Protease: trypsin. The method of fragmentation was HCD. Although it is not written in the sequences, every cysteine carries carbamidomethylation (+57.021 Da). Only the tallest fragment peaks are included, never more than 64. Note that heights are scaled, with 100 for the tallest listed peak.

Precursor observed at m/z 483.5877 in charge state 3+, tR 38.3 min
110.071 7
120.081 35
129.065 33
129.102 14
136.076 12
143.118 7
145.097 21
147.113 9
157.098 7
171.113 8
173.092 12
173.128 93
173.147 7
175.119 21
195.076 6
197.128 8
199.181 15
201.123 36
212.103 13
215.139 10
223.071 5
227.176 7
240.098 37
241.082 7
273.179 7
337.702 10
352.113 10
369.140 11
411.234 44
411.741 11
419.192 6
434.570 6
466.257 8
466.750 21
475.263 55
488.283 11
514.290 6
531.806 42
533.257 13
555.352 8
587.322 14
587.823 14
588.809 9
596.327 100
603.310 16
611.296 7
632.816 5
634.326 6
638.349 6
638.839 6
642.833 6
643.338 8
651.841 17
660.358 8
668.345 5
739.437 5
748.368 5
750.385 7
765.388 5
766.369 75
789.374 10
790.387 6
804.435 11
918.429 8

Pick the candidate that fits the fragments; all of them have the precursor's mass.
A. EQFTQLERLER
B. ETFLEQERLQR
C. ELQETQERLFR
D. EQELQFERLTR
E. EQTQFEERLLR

The answer is EQELQFERLTR, option D. Matched b and y ions stand at 3 for A, 2 for B, 3 for C, 8 for D and 3 for E.

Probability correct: 99%
Marked peaks: 175.12 y1, 273.18 y4++, 337.70 y5++, 411.23 y6++, 475.26 y7++, 531.81 y8++, 596.33 y9++, 660.36 y10++, 804.44 y6-NH3, 466.26 y7-H2O++, 466.75 y7-NH3++, 587.32 y9-H2O++, 651.84 y10-NH3++, 240.10 b2-H2O, 241.08 b2-NH3, 369.14 b3-H2O, 197.13 int(LT-H2O), 215.14 int(LT), 120.08 imm(F), 587.82 y9-H2O++ isotope